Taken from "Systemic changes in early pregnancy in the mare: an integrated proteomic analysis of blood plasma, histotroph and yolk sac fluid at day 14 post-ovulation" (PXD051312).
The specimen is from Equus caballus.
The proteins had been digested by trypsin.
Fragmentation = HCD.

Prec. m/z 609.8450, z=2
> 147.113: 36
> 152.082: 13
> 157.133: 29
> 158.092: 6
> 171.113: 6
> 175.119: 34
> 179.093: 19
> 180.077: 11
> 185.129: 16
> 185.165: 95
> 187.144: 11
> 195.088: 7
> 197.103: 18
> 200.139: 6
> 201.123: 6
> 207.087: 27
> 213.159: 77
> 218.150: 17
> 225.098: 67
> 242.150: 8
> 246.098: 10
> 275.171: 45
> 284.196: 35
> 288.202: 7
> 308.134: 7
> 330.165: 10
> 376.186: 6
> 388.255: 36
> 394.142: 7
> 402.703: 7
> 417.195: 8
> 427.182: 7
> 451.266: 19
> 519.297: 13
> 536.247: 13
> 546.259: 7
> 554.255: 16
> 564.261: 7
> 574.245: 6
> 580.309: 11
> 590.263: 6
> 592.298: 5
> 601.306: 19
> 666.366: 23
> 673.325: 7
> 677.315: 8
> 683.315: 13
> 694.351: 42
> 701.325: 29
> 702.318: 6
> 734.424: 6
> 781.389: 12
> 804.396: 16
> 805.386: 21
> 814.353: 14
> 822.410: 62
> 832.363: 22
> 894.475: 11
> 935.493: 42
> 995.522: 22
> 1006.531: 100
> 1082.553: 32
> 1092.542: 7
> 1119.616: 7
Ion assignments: 175.12 (y1), 288.20 (y2), 451.27 (y3), 580.31 (y4), 694.35 (y5), 822.41 (y6), 935.49 (y7), 1006.53 (y8), 1119.62 (y9), 213.16 (b2), 284.20 (b3), 158.09 (y1-NH3), 804.40 (y6-H2O), 805.39 (y6-NH3), 402.70 (y6-H2O²⁺), 185.17 (a2), 157.13 (internal-LA-CO), 185.13 (internal-LA), 242.15 (internal-IQ)
Proposed peptides:
* VLAIQNEYLR (prob. 0.99)
Modified residues: none
Molecular formula: C55H91N15O16
Error: -1.1 ppm
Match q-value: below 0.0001
Source protein: Alpha-mannosidase (MAN2B1, A0A3Q2L4I6)
Position in protein: 602-611
Taxon: Equus caballus
Residues the ladder does not order: none
Likely co-fragmented peptide: HSTLDFMLGAK (2+), giving 147.11 (y1), 218.15 (y2), 225.10 (b2), 275.17 (y3), 388.26 (y4), 519.30 (y5), 554.26 (b5), 666.37 (y6), 701.33 (b6), 781.39 (y7), 832.36 (b7), 894.48 (y8), 995.52 (y9), 1082.55 (y10)